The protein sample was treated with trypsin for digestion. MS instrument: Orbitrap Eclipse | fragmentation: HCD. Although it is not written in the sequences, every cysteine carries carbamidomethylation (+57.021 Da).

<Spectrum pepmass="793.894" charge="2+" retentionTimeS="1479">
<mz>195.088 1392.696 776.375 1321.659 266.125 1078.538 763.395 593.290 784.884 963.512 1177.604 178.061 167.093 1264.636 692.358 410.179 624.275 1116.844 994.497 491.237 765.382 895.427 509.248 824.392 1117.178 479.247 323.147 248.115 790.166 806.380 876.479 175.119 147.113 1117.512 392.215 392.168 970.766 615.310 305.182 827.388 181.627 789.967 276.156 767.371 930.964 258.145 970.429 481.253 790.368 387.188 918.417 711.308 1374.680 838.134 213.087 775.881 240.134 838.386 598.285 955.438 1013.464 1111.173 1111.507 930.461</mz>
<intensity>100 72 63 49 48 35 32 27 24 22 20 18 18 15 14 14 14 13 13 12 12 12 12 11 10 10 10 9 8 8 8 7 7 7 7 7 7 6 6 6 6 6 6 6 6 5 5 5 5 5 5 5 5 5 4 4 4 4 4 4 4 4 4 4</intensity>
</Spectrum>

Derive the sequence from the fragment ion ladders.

The 2+ precursor ion, m/z 793.894, has neutral mass 1585.773 Da.

y ladder (C-terminus first), start = water + proton (19.018):
y1 147.113: +128.095 = K
y3 305.182: +158.069 = a gap consistent with A + S, or G + T
y4 392.215: +87.033 = S
y5 479.247: +87.032 = S
y6 593.290: +114.043 = N
y7 692.358: +99.068 = V
y8 763.395: +71.037 = A
y9 876.479: +113.084 = L/I
y10 963.512: +87.033 = S
y11 1078.538: +115.026 = D
y12 1177.604: +99.066 = V
y13 1264.636: +87.032 = S
y14 1321.659: +57.023 = G
y15 1392.696: +71.037 = A
Delta mass, final y ion to intact peptide (MH+): 194.08 = a gap consistent with G + H

b series, N-terminal residue first, counted from a proton (1.007):
b2 195.088: +194.081 = a gap consistent with G + H
b3 266.125: +71.037 = A
b4 323.147: +57.022 = G
b5 410.179: +87.032 = S
b6 509.248: +99.069 = V
b7 624.275: +115.027 = D
b8 711.308: +87.033 = S
b9 824.392: +113.084 = L/I
b10 895.427: +71.035 = A
b11 994.497: +99.070 = V

Together the steps give <194.081>AGSVDSLAVNSS<158.069>K, with each open stretch written as its mass. Each L may be isoleucine.

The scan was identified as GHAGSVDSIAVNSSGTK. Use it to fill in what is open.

Gap 194.081 -> GH (194.080)
Gap 158.069 -> GT (158.069)
Peptide mass: 1585.770 Da (calculated).

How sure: near certain
Ion assignments:
y(1) 147.113
a(2) 167.093
b(2) 195.088
b(3)-18 248.115
b(3) 266.125
y(3) 305.182
b(4) 323.147
internal-DSIA 387.188
b(5)-18 392.168
y(4) 392.215
b(5) 410.179
y(5) 479.247
a(6) 481.253
b(6)-18 491.237
b(6) 509.248
y(6) 593.290
b(13)^2 598.285
b(7) 624.275
y(7) 692.358
b(8) 711.308
y(8) 763.395
y(16)^2 765.382
p-18^2 784.884
b(9)-18 806.380
b(9) 824.392
y(9) 876.479
b(10) 895.427
y(10) 963.512
b(11) 994.497
y(11) 1078.538
y(12) 1177.604
y(13) 1264.636
y(14) 1321.659
y(15)-18 1374.680
y(15) 1392.696